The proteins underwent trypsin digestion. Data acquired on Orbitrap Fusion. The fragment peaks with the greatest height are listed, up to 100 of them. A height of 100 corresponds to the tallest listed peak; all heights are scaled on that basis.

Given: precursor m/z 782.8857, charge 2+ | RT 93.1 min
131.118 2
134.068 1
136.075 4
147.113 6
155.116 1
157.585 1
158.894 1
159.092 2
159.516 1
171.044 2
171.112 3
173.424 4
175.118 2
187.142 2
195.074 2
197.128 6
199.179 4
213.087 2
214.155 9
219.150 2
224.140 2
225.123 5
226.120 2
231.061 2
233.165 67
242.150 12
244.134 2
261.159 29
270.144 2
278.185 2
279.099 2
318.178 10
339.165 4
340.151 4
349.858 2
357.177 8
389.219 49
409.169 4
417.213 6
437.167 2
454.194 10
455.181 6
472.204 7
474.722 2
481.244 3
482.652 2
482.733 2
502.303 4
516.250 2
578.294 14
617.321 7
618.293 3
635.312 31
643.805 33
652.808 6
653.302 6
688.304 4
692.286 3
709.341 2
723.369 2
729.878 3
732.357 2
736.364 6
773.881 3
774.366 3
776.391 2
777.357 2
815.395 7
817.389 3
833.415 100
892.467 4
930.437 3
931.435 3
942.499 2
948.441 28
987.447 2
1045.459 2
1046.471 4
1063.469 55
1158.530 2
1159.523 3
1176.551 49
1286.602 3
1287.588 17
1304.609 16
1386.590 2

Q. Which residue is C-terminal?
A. K = lysine.

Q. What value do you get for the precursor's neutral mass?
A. Taking the proton mass 1.00728 off the m/z and then multiplying by 2 gives 1563.757 Da.

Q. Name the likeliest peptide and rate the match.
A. FIQLDDPTGPYGNK (prob. 0.99)

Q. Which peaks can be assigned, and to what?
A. {"147.113": "y1", "318.178": "y3", "481.244": "y4", "578.294": "y5", "635.312": "y6", "736.364": "y7", "833.415": "y8", "417.213": "y8++", "948.441": "y9", "474.722": "y9++", "1063.469": "y10", "1176.551": "y11", "652.808": "y12++", "261.159": "b2", "389.219": "b3", "502.303": "b4", "732.357": "b6", "1304.609": "b12", "618.293": "y6-NH3", "815.395": "y8-H2O", "930.437": "y9-H2O", "1045.459": "y10-H2O", "1158.530": "y11-H2O", "1159.523": "y11-NH3", "643.805": "y12-H2O++", "1286.602": "b12-H2O", "1287.588": "b12-NH3", "233.165": "a2", "773.881": "prec-H2O++", "774.366": "prec-NH3++", "213.087": "internal-DP", "214.155": "internal-IQ-CO", "231.061": "internal-DD", "242.150": "internal-IQ", "357.177": "internal-QLD", "472.204": "internal-QLDD", "136.075": "Y immonium", "931.435": "y9-H2O isotope"}

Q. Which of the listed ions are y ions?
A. y1, y3, y4, y5, y6, y7, y8, y9, y10, y11 and y12.